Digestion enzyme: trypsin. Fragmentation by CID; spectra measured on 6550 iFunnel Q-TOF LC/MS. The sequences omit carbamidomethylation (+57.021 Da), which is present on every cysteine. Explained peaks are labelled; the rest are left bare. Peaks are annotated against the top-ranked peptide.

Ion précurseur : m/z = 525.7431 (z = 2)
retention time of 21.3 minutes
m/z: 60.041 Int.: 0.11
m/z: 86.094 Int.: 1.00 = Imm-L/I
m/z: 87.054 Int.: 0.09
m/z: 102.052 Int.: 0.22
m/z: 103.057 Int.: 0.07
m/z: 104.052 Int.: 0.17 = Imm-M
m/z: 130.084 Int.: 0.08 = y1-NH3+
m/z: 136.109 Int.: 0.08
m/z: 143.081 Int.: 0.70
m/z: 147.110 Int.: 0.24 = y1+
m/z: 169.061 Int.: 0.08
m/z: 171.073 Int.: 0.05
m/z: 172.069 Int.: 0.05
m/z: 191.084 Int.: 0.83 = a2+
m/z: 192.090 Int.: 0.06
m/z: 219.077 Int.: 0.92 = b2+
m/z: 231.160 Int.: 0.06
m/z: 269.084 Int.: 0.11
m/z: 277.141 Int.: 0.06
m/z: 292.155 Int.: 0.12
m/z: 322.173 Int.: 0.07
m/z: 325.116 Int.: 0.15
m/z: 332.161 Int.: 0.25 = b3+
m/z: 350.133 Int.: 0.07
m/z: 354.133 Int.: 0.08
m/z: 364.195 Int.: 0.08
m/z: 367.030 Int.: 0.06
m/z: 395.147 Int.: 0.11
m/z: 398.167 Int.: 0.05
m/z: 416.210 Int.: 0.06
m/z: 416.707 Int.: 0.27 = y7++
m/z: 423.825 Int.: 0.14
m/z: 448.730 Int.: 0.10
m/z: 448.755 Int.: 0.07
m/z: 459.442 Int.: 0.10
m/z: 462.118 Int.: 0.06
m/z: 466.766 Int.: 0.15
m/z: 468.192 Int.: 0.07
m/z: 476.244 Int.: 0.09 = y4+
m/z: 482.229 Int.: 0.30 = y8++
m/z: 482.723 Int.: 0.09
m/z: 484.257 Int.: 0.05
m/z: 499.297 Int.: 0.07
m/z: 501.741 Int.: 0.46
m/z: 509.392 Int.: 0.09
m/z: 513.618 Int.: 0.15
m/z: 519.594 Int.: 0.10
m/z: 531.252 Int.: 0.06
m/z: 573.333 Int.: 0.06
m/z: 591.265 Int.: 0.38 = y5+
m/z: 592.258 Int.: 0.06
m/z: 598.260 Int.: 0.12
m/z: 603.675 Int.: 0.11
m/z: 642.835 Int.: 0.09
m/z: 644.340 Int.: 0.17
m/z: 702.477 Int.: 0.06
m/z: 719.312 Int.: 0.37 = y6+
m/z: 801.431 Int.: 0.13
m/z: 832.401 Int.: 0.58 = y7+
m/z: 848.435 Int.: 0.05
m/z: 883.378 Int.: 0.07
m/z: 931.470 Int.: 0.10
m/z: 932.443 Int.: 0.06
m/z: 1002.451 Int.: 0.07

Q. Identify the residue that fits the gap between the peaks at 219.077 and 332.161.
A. They sit 113.084 apart, and that matches leucine or isoleucine (L/I) (residue mass 113.084).

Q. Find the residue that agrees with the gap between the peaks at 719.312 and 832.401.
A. The step is 113.089; leucine or isoleucine (L/I) has residue mass 113.084 and matches it.

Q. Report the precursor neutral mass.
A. The value is 1049.472 Da, the product of (m/z − 1.00728) and 2.

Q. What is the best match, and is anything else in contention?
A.
1) SMIQDAEEK [near certain]